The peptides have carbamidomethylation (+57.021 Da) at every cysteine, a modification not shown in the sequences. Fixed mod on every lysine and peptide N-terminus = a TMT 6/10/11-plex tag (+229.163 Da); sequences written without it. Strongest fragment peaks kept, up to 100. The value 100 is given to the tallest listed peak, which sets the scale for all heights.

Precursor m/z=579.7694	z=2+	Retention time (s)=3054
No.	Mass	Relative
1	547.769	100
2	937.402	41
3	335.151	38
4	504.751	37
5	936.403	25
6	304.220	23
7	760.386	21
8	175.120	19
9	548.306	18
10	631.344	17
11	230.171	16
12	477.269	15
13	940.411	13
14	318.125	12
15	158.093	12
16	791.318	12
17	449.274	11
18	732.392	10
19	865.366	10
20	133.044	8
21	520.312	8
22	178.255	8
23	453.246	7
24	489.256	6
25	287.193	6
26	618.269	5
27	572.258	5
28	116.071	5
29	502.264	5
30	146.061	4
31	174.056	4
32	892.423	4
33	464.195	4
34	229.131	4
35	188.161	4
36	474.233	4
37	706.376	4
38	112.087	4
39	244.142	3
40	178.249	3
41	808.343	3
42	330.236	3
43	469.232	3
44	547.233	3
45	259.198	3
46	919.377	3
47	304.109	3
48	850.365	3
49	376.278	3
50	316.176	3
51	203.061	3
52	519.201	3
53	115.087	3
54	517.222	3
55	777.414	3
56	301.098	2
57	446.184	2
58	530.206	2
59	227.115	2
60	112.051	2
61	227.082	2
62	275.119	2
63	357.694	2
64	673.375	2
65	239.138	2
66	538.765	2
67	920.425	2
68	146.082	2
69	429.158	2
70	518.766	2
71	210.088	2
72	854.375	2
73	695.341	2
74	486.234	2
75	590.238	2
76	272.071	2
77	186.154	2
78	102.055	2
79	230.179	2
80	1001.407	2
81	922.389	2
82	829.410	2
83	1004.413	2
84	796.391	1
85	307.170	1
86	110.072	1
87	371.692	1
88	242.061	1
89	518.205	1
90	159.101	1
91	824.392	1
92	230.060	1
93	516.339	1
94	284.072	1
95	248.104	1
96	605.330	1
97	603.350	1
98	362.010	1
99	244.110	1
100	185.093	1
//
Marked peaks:
102.06,Imm-E
112.09,Imm-R-17
133.04,Imm-C(cam)
158.09,y1-17
175.12,y1
230.17,cleaved tag
259.20,a1
287.19,b1
318.13,y2-17
335.15,y2
446.18,y3-18
449.27,a2
464.20,y3
477.27,b2
520.31,a3
547.23,y4-64
547.77,precursor-64(2+)
548.31,b3
618.27,y5-64
631.34,b4-64
695.34,b4
760.39,b5-64
796.39,a5
808.34,y6-64
824.39,b5
Top hit: GW(kyn)AM(ox)ECR 90%
Mods: oxidation to kynurenine on W2 and oxidation on M4; Calculated monoisotopic mass: 1157.5161 Da; Bond coverage: 6 of 6; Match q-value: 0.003; Protein match: Biotin carboxylase (Dhaf_3507, B8FQ64); Position in protein: 332-338; Species: Desulfitobacterium hafniense; Observed mass: 1157.524 Da

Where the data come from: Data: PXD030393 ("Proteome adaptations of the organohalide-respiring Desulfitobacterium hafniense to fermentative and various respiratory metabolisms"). Sample source (organism): Desulfitobacterium hafniense DCB-2. Sample details: strain: DCB-2; material: cells; extract: OFF-Gel peptide fraction; fraction: 07. Digest: trypsin. Instrument: Orbitrap Fusion Lumos, HCD.